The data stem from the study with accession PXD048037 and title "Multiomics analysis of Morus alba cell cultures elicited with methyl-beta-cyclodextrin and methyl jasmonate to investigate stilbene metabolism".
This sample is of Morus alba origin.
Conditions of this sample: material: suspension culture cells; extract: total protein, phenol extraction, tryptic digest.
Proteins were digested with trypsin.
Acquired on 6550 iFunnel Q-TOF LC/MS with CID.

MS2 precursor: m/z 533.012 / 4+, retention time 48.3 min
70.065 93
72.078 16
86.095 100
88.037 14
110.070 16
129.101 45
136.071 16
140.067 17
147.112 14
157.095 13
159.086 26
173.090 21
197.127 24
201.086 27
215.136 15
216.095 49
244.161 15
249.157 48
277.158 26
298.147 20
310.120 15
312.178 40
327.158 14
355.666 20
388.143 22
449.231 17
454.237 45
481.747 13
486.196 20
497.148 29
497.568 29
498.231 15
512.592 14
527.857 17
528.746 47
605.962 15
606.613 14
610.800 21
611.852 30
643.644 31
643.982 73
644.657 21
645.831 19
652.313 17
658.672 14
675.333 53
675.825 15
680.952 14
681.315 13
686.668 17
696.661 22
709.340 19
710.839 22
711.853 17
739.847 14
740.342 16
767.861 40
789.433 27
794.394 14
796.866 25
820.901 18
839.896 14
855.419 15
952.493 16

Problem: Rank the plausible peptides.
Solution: AELHSIDSRPWGAGGPYGMK (0.99)

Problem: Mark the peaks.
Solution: {"immonium P": 70.07, "immonium L/I": 86.10, "immonium H": 110.07, "y1-18": 129.10, "y1": 147.11, "a2": 173.09, "b2": 201.09, "y5^2": 298.15, "y4": 498.23, "parent-17^4": 528.75, "y17^3": 605.96, "y18^3": 643.64, "y6": 652.31, "b12^2": 675.33, "y19^3": 686.67, "y7": 709.34, "b13^2": 710.84, "y14^2": 739.85, "b15^2": 767.86, "y16^2": 839.90}